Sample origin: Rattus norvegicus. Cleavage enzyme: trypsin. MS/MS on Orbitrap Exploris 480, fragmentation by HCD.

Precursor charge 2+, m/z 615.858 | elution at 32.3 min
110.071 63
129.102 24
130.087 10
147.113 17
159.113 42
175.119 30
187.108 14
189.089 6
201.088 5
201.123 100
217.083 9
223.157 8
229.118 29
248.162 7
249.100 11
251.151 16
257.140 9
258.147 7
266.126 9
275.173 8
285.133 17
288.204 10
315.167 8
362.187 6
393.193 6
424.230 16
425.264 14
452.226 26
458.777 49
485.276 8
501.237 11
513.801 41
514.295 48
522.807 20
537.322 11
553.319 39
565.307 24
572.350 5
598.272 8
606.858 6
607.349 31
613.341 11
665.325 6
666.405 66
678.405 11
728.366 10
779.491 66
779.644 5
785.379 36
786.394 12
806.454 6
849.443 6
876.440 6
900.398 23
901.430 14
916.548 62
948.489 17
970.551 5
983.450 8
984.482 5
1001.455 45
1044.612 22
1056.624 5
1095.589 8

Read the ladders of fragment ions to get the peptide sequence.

At charge 2+, a precursor m/z of 615.858 gives a neutral mass of 1229.701 Da.

y ions in order from the C-terminus, measured from water plus a proton (19.018):
y1 175.119: +156.101 = R
y2 288.204: +113.085 = L/I
y3 425.264: +137.060 = H
y4 553.319: +128.055 = Q
y5 666.405: +113.086 = L/I
y6 779.491: +113.086 = L/I
y7 916.548: +137.057 = H
y8 1044.612: +128.064 = Q
The last y ion falls 186.10 short of MH+, which corresponds to possibly W, or S + V

Series: b; read from: N-terminus; start: a proton (1.007):
b2 187.108: +186.101 = possibly S + V
b3 315.167: +128.059 = Q
b4 452.226: +137.059 = H
b5 565.307: +113.081 = L/I
b7 806.454: +241.147 = possibly L/I + Q
From the last b ion up to MH+ less water: 406.24 = residues not identified by this step

Reading, N- to C-terminus: [186.101 Da]QHLLQHLR (unresolved stretches are given as masses). Each L may be isoleucine.

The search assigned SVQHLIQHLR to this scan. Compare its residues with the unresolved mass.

SV weighs 186.100, for the gap of 186.101.
The whole peptide comes to 1229.699 Da, against 1229.701 measured.

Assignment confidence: 99%
Fragment assignments: H immonium (110.071), a2 (159.113), y1 (175.119), b2 (187.108), internal-HL-28 (223.157), internal-HL (251.151), internal-QH (266.126), y2 (288.204), b3 (315.167), a4 (424.230), y3 (425.264), b4 (452.226), y7(2+) (458.777), y8-17(2+) (514.295), y8(2+) (522.807), y4 (553.319), b5 (565.307), y9(2+) (572.350), precursor-18(2+) (606.858), precursor-17(2+) (607.349), y5 (666.405), y6 (779.491), b7 (806.454), y7 (916.548), y8 (1044.612)